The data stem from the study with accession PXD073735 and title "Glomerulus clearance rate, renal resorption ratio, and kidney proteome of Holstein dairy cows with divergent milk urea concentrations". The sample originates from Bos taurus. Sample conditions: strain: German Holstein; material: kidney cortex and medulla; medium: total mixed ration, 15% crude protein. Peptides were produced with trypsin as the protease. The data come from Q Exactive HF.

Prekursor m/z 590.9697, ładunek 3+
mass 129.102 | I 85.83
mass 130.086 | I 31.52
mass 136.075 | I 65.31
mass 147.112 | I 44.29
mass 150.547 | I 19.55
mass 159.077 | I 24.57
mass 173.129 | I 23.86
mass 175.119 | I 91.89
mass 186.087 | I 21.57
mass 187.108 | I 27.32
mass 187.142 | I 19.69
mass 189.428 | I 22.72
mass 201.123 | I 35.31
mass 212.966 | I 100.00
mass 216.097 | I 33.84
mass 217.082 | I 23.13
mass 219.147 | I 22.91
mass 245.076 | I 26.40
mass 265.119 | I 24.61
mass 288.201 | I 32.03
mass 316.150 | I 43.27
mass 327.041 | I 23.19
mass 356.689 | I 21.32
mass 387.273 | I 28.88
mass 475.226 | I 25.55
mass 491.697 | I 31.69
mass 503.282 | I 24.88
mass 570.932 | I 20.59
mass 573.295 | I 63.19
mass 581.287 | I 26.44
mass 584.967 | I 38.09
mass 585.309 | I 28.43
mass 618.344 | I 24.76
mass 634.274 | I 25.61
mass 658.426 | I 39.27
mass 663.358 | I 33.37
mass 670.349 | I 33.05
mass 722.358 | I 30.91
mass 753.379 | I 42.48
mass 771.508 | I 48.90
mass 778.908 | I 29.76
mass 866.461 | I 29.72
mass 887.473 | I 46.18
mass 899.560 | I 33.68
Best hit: QSTEDSSHQISALVLR, confident
Modifications: none
Monoisotopic mass: 1769.8908 Da
Precursor mass error: -2.0 ppm
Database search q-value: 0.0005
Source protein: Rab GTPase-binding effector protein 1 (RABEP1, F1MQH8)
Position in protein: 587-602
Taxon: Bos taurus
Measured neutral mass: 1769.887 Da
Order not fixed by the main ion series: Q1-S2, T3-E4, D5-H8, S11-L13
Matched peaks:
y1 175.119
b2 216.097
y2 288.201
y3 387.273
b9-H2O^2 491.697
prec-H2O^3 584.967
y6 658.426
y12^2 663.358
y7 771.508
y8 899.560